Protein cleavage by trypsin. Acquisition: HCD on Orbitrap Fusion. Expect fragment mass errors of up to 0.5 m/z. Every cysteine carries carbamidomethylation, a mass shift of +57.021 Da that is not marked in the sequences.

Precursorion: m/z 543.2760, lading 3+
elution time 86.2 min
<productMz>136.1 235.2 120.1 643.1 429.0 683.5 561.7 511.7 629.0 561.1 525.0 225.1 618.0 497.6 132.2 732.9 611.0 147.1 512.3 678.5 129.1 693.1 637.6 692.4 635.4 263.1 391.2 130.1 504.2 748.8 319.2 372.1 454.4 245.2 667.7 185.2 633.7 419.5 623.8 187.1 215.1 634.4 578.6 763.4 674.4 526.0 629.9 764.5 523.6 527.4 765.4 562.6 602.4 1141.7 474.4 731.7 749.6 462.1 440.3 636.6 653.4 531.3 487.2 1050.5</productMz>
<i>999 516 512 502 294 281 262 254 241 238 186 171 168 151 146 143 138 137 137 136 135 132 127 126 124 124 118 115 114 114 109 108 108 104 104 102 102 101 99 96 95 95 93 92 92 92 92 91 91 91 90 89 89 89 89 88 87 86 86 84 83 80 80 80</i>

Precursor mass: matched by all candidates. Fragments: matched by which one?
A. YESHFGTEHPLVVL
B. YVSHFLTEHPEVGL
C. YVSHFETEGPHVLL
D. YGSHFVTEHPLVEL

The answer is YVSHFETEGPHVLL, option C.

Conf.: 99%
Peaks accounted for:
| m/z | ion |
|---|---|
| 120.1 | immonium F |
| 132.2 | y1 |
| 136.1 | immonium Y |
| 235.2 | a2 |
| 245.2 | y2 |
| 263.1 | b2 |
| 462.1 | b12(3+) |
| 487.2 | b4 |
| 497.6 | y9(2+) or b8(2+) |
| 635.4 | y6 |
| 643.1 | b11(2+) |
| 683.5 | y12(2+) or b12-H2O(2+) |
| 692.4 | b12(2+) |
| 732.9 | y13(2+) |
| 748.8 | b13(2+) |
| 763.4 | b6 |
| 1050.5 | b9 |
| 1141.7 | y10 |